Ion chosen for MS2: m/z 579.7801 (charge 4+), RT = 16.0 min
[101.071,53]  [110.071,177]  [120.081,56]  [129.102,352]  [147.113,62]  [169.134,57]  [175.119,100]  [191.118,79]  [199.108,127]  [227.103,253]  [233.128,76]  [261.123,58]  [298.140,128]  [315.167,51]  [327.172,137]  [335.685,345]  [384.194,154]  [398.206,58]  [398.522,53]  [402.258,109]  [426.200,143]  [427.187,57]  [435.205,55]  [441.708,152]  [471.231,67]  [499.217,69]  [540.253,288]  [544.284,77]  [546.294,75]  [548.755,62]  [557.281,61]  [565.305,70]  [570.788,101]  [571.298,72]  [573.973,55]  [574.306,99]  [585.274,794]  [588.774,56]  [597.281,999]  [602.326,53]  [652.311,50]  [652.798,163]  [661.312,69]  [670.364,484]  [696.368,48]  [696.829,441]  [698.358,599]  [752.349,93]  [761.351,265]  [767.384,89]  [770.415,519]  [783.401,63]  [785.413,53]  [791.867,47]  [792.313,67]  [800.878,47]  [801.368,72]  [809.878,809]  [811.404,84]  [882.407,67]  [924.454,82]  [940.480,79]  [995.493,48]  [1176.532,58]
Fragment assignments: y1 175.119; y3 402.258; y6 767.384; y6++ 384.194; y7 882.407; y7++ 441.708; y8++ 499.217; y9++ 548.755; y10++ 597.281; y10+++ 398.522; y11++ 661.312; y12++ 696.829; y13++ 761.351; y14++ 809.878; y14+++ 540.253; b5 471.231; b6 585.274; b7 698.358; b8++ 398.206; b9 924.454; b10 995.493; y10-NH3 1176.532; y11-H2O++ 652.311; y11-NH3++ 652.798; y13-H2O++ 752.349; y14-H2O++ 800.878; y14-NH3++ 801.368; a2 101.071; a6 557.281; a7 670.364; PE-CO internal 199.108; PE internal 227.103; PEA internal 298.140; PEAQ internal 426.200
Potential peptides:
1. AGRGENIPEAQPVDDSYDARR, 99%
Modified residues: none; Elemental formula: C95H150N32O36; Precursor mass error: +1.0 ppm; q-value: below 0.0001

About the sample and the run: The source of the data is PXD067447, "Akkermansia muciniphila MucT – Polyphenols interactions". Biological source: Akkermansia muciniphila ATCC BAA-835. Conditions of this sample: strain: MucT (ATCC BAA-835); material: cells; medium: basal medium; treatment: vehicle control; time: 12 h. Enzyme: trypsin. The peptide ions were fragmented by HCD; the mass spectrometer was Orbitrap Exploris 480.